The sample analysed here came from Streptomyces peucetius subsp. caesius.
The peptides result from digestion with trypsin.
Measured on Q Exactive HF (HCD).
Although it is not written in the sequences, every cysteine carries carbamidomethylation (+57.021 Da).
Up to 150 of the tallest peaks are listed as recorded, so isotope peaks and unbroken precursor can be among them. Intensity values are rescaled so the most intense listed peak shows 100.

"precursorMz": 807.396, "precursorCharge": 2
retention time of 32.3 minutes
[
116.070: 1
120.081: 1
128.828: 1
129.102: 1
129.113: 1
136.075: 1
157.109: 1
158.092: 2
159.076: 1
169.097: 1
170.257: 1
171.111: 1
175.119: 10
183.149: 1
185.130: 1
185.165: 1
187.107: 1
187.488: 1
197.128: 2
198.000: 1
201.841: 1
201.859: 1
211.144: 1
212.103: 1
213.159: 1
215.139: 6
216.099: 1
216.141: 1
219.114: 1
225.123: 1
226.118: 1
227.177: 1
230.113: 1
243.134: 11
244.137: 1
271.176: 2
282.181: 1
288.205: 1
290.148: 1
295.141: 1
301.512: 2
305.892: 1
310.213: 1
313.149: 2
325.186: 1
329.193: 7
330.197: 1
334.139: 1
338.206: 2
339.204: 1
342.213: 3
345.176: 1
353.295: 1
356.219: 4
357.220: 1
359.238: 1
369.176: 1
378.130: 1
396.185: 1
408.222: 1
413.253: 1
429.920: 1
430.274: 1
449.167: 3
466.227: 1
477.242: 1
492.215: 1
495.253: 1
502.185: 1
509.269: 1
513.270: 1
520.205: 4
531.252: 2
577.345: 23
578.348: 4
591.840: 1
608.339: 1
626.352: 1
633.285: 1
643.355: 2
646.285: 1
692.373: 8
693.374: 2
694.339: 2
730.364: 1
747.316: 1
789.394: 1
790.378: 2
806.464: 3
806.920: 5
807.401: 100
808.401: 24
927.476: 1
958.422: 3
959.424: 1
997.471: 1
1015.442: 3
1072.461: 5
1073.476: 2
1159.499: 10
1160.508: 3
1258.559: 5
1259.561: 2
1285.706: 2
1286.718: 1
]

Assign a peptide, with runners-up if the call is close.
* ELIVSGGPNTDSDGPR (prob. 99%)

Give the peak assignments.
R immonium = 129.11; y1-H2O = 157.11; y1-NH3 = 158.09; int. VS-H2O = 169.10; y1 = 175.12; int. IV-CO = 185.17; int. VS = 187.11; int. PN = 212.10; int. IV = 213.16; a2 = 215.14; int. NT = 216.10; a2 13C = 216.14; b2-H2O = 225.12; int. LI = 227.18; b2 = 243.13; b2 13C = 244.14; int. PNT-H2O = 295.14; int. PNT = 313.15; y3 = 329.19; y3 13C = 330.20; b3-H2O = 338.21; b3 = 356.22; b3 13C = 357.22; y5 = 531.25; y6 = 646.29; y9 = 958.42; y9 13C = 959.42; y10 = 1015.44; y11 = 1072.46; y12 = 1159.50; y12 13C = 1160.51; y13 = 1258.56; y13 13C = 1259.56

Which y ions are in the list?
y1, y3, y5, y6, y9, y10, y11, y12 and y13.

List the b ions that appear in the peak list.
b2 and b3.